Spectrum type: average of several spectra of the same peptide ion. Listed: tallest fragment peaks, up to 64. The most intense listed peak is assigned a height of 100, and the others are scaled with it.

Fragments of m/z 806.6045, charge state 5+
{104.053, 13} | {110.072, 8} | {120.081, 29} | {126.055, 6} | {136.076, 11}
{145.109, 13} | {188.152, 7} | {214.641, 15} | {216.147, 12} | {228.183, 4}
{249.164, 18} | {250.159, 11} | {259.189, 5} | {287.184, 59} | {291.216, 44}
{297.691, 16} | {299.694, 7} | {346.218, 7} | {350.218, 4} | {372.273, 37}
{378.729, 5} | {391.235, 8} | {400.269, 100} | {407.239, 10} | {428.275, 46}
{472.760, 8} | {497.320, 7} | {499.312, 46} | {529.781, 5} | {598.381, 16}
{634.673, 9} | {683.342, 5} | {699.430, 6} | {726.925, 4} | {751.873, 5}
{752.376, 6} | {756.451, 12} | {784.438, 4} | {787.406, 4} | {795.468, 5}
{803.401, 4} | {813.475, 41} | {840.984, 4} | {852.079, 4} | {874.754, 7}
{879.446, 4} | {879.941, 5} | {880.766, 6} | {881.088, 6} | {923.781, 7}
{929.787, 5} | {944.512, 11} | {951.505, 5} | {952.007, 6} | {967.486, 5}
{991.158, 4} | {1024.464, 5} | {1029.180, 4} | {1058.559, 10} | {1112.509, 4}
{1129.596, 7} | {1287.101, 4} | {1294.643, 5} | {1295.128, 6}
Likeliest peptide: (itraq4)-AAIPPPVYEEPDRPRS(ph)PTGPSNSFLANMGGTVAHK(itraq4) (likely); (itraq4)-AAIPPPVYEEPDRPRSPTGPSNS(ph)FLANMGGTVAHK(itraq4) (unlikely); (itraq4)-AAIPPPVYEEPDRPRSPTGPS(ph)NSFLANMGGTVAHK(itraq4) (unlikely)
Same sequence; the site is what is uncertain.
Taxon: Mus musculus
Annotated peaks under the best match: y1 = 291.216, y2 = 428.275, y2++ = 214.641, y3 = 499.312, y3++ = 250.159, y4 = 598.381, y4++ = 299.694, y5 = 699.430, y5++ = 350.218, y6 = 756.451, y6++ = 378.729, y7 = 813.475, y7++ = 407.239, y8 = 944.512, y8++ = 472.760, y9 = 1058.559, y9++ = 529.781, y10 = 1129.596, b1 = 216.147, b2 = 287.184, b3 = 400.269, b4 = 497.320, b19+++ = 752.376, b23+++ = 880.766, b24+++ = 929.787, b25+++ = 967.486, b26+++ = 991.158, b27+++ = 1029.180, y7-H2O = 795.468, y14-NH3++ = 787.406, y16-NH3++ = 879.446, y23-H2O++ = 1294.643, y23-NH3++ = 1295.128, b16-H3PO4++ = 951.505, a1 = 188.152, a2 = 259.189, a3 = 372.273, int PPPV = 391.235, int PPPVYE = 683.342, imm. M = 104.053, imm. H = 110.072, imm. F = 120.081, imm. Y = 136.076, intact tag = 145.109, y16-NH3++ M+1 = 879.941, b23+++ M+1 = 881.088, b16-H3PO4++ M+1 = 952.007

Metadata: organism=Mus musculus. Fragmentation by HCD.